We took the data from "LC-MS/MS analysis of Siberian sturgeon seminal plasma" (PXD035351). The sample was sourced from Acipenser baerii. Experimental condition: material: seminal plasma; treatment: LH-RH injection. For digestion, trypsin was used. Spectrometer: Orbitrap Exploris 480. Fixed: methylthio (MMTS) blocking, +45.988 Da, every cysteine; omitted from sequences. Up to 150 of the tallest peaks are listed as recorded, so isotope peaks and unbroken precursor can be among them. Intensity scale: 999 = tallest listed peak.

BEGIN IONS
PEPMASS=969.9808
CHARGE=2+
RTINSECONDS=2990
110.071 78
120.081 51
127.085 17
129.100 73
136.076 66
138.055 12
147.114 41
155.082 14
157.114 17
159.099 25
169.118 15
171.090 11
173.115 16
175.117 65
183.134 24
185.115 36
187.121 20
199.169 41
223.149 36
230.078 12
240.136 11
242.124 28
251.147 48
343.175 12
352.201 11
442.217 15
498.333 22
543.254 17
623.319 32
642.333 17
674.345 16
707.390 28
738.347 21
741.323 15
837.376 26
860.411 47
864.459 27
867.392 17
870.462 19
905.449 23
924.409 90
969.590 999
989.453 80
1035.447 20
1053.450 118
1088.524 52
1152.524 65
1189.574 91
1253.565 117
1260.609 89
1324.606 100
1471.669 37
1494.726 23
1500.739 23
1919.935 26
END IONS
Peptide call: ILGPSFATVEGEDTSM(+15.99)LR
Conf.: almost certain, 99%
Runners-up: none close
Modifications: oxidation on M16
Molecular formula: C83H135N21O30S
Calculated mass: 1937.9404 Da
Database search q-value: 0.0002
Fragment matches:
  120.08 Imm-F
  175.12 y1
  623.32 y5
  674.35 y6-CH4SO
  738.35 y6
  860.41 y8-CH4SO
  867.39 y7
  924.41 y8
  989.45 y9-CH4SO
  1035.45 y9-H2O
  1053.45 y9
  1088.52 y10-CH4SO
  1152.52 y10
  1189.57 y11-CH4SO
  1253.57 y11
  1260.61 y12-CH4SO
  1324.61 y12
  1471.67 y13